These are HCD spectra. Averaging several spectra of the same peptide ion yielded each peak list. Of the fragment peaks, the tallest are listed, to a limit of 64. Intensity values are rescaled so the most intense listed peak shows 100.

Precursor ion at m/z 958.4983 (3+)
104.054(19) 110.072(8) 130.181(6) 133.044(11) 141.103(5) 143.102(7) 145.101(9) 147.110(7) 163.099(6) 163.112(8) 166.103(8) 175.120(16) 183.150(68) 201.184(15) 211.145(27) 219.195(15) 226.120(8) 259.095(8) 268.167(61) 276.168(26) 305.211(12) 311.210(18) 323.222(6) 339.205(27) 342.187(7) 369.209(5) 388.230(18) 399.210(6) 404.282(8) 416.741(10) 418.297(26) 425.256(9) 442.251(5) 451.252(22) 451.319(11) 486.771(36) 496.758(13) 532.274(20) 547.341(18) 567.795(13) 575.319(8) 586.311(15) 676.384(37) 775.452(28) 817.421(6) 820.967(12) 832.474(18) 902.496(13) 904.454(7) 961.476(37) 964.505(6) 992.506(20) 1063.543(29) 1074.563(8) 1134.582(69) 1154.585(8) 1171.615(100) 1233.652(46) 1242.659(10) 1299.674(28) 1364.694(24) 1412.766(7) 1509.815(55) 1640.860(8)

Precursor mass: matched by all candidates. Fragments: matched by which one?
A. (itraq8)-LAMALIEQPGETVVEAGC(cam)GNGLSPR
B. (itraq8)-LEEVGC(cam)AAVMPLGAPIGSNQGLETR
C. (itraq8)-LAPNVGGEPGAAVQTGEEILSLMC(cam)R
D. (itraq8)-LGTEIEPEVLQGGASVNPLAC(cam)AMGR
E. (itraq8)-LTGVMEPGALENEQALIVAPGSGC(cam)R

Result: B, (itraq8)-LEEVGC(cam)AAVMPLGAPIGSNQGLETR. A count of matched b and y ions gives 2 for A, 24 for B, 2 for C, 2 for D and 2 for E.

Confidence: 99%
Fragment matches: 175.120 is y1, 276.168 is y2, 575.319 is y5, 817.421 is y7, 904.454 is y8, 961.476 is y9, 1074.563 is y10, 1171.615 is y11, 586.311 is y11^2, 1242.659 is y12, 1299.674 is y13, 1412.766 is y14, 1509.815 is y15, 1640.860 is y16, 418.297 is b1, 547.341 is b2, 676.384 is b3, 775.452 is b4, 832.474 is b5, 992.506 is b6, 1063.543 is b7, 1134.582 is b8, 1233.652 is b9, 1364.694 is b10, 1154.585 is y11-NH3, 964.505 is a6, 183.150 is internal PL-CO, 211.145 is internal PL, 226.120 is internal GAP, 259.095 is internal EE, 268.167 is internal PLG, 339.205 is internal PLGA, 342.187 is internal MPL, 399.210 is internal AVMP, 104.054 is immonium M, 133.044 is immonium C(cam), 305.211 is whole tag